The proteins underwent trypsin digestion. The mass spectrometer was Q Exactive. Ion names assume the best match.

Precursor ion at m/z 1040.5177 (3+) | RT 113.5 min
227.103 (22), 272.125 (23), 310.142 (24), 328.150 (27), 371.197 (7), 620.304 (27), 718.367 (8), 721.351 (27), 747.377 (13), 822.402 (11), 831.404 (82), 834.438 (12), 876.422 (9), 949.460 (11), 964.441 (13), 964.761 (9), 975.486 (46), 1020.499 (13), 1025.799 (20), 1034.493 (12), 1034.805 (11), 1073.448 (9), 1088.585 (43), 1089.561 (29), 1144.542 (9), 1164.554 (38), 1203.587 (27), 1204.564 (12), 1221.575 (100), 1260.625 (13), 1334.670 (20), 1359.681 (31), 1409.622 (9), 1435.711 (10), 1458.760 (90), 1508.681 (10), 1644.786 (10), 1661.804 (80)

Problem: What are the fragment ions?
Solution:
1221.575,y13
1458.760,b14
831.404,y17²⁺
1661.804,y17
975.486,b9
1088.585,b10
1164.554,y12
1359.681,b13
328.150,int PET
721.351,y7
620.304,y6
1203.587,b11
310.142,int PET-H2O
272.125,int N[+0.9840]GV
227.103,int PE
1334.670,y14
1020.499,y10
1260.625,b12
747.377,b7
834.438,y8
1204.564,y13-NH3
822.402,y17-H2O²⁺
949.460,y9
1435.711,y15
1644.786,y17-NH3
876.422,b8
718.367,y15²⁺
371.197,int N[+0.9840]GVV

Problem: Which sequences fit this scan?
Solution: KSSEMALEVIN[+0.9840]GVVPETIGGSADLTGSNNTK, very likely